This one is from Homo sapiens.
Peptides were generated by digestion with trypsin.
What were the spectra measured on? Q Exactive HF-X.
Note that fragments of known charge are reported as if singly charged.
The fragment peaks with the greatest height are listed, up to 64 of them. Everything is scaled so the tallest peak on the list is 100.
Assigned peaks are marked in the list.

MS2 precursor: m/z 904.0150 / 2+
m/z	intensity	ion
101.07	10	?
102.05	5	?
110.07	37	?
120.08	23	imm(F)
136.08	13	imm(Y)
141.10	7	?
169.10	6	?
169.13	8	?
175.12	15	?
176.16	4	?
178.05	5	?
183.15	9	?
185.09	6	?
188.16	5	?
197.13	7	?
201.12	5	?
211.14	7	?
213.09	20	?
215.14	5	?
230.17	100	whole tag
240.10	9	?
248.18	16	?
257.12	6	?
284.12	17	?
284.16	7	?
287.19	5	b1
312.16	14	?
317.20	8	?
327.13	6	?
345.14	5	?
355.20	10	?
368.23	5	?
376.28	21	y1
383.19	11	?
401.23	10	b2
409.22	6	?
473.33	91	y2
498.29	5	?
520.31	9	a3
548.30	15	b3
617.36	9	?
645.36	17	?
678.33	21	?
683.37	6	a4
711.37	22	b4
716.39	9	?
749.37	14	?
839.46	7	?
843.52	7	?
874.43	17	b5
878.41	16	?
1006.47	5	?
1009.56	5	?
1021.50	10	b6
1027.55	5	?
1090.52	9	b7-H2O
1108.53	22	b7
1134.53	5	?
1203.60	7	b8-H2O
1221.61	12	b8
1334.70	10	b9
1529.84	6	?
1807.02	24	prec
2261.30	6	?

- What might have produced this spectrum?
  (+229.16)-GNFYYFSLIPK(+229.16)
P(correct): 99%
Competing matches: none